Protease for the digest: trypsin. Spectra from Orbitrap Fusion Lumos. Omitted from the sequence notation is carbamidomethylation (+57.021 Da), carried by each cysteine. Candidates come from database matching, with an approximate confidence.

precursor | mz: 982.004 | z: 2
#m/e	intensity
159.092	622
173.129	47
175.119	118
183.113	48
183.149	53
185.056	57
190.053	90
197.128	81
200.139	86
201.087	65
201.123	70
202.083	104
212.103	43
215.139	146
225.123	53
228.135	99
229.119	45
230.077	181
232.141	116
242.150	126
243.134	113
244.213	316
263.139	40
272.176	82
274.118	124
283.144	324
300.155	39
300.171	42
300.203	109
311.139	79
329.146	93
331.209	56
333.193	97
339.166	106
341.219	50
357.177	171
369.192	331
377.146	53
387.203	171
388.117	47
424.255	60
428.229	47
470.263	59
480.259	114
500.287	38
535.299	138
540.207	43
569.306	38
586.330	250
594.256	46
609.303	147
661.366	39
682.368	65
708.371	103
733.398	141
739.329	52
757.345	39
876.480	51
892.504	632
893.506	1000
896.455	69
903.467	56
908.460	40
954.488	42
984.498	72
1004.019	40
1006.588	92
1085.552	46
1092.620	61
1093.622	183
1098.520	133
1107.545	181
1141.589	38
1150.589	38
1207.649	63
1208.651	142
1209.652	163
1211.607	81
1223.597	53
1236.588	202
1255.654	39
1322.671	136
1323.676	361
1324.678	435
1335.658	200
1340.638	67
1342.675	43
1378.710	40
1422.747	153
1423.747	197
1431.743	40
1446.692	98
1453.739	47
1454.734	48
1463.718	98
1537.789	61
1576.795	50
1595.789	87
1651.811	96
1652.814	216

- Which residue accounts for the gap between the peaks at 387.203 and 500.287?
  Peak-to-peak difference 113.084; matches leucine or isoleucine (L/I), residue mass 113.084.

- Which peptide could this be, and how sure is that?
  ISWLQVEGENVVEFWK
Match confidence: 99%

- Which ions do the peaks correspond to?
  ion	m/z
imm W	159.092
a2	173.129
b2-H2O	183.113
b2	201.123
y2	333.193
int QVE-H2O	339.166
int LQV	341.219
int QVE	357.177
b3-H2O	369.192
b3	387.203
int WLQ	428.229
int LQVE	470.263
y3	480.259
b4	500.287
y4	609.303
y5	708.371
b8-NH3	896.455
y7-H2O	903.467
y9	1107.545
y10	1236.588
y11	1335.658
y12-NH3	1446.692
y12	1463.718
y13	1576.795

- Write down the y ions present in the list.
  y2, y3, y4, y5, y9, y10, y11, y12 and y13.

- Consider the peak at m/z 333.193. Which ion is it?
  Peak m/z 333.193 -> y2: the last 2 residues (WK), charge 1+.

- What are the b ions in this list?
  b2, b3 and b4.